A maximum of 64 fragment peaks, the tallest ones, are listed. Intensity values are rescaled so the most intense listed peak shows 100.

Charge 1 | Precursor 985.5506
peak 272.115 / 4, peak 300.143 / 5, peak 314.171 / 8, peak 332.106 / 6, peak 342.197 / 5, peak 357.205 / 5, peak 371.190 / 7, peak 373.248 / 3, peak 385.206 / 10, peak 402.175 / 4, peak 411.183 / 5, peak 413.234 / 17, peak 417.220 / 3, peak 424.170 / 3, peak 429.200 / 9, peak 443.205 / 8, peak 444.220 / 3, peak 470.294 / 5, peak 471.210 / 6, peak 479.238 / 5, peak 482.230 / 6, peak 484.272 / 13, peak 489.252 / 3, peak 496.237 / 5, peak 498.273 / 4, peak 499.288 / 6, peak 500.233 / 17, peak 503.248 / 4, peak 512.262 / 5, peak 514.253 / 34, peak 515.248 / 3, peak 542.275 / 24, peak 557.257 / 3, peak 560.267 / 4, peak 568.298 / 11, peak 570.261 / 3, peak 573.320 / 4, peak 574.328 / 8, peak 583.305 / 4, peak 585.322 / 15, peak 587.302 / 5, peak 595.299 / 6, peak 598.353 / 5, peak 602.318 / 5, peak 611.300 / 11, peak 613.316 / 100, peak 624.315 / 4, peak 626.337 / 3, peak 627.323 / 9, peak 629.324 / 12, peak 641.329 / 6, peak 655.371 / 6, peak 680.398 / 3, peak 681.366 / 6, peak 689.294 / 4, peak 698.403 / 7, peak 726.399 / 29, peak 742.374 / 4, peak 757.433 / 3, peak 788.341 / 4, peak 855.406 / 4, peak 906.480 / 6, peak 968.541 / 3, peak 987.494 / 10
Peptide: VEIAEAIQL (prob. 95%)
PTMs: none | Mass error: -5.9 ppm | Share of listed intensity explained: 46% | Backbone bonds with an ion: 6 of 8 | Protein: Mitogen-activated protein kinase kinase kinase 1 (MAP3K1, Q13233) | Position in protein: 863-871 | Neutral mass: 984.543 Da
Ions assigned:
peak 272.115 / 4 n/a, peak 300.143 / 5 n/a, peak 314.171 / 8 internal-EIA, peak 332.106 / 6 n/a, peak 342.197 / 5 b(3), peak 357.205 / 5 n/a, peak 371.190 / 7 n/a, peak 373.248 / 3 y(3), peak 385.206 / 10 internal-IAEA, peak 402.175 / 4 n/a, peak 411.183 / 5 n/a, peak 413.234 / 17 b(4), peak 417.220 / 3 n/a, peak 424.170 / 3 n/a, peak 429.200 / 9 n/a, peak 443.205 / 8 internal-EIAE, peak 444.220 / 3 n/a, peak 470.294 / 5 n/a, peak 471.210 / 6 n/a, peak 479.238 / 5 n/a, peak 482.230 / 6 n/a, peak 484.272 / 13 n/a, peak 489.252 / 3 n/a, peak 496.237 / 5 n/a, peak 498.273 / 4 n/a, peak 499.288 / 6 n/a, peak 500.233 / 17 n/a, peak 503.248 / 4 n/a, peak 512.262 / 5 n/a, peak 514.253 / 34 n/a, peak 515.248 / 3 n/a, peak 542.275 / 24 b(5), peak 557.257 / 3 n/a, peak 560.267 / 4 n/a, peak 568.298 / 11 n/a, peak 570.261 / 3 n/a, peak 573.320 / 4 y(5), peak 574.328 / 8 n/a, peak 583.305 / 4 n/a, peak 585.322 / 15 a(6), peak 587.302 / 5 n/a, peak 595.299 / 6 b(6)-H2O, peak 598.353 / 5 n/a, peak 602.318 / 5 n/a, peak 611.300 / 11 n/a, peak 613.316 / 100 b(6), peak 624.315 / 4 n/a, peak 626.337 / 3 y(6)-H2O, peak 627.323 / 9 y(6)-NH3, peak 629.324 / 12 n/a, peak 641.329 / 6 n/a, peak 655.371 / 6 n/a, peak 680.398 / 3 n/a, peak 681.366 / 6 n/a, peak 689.294 / 4 n/a, peak 698.403 / 7 a(7), peak 726.399 / 29 b(7), peak 742.374 / 4 n/a, peak 757.433 / 3 y(7), peak 788.341 / 4 n/a, peak 855.406 / 4 n/a, peak 906.480 / 6 n/a, peak 968.541 / 3 precursor-NH3, peak 987.494 / 10 n/a

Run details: This one is from Homo sapiens. Conditions of this sample: material: pleural effusion cells; clinical group: epithelioid malignant pleural mesothelioma; extract: HLA class I peptides (W6/32 immunoprecipitation). The peptides went into the measurement without being digested by a protease. Spectrometer: Bruker Daltonics timsTOF series.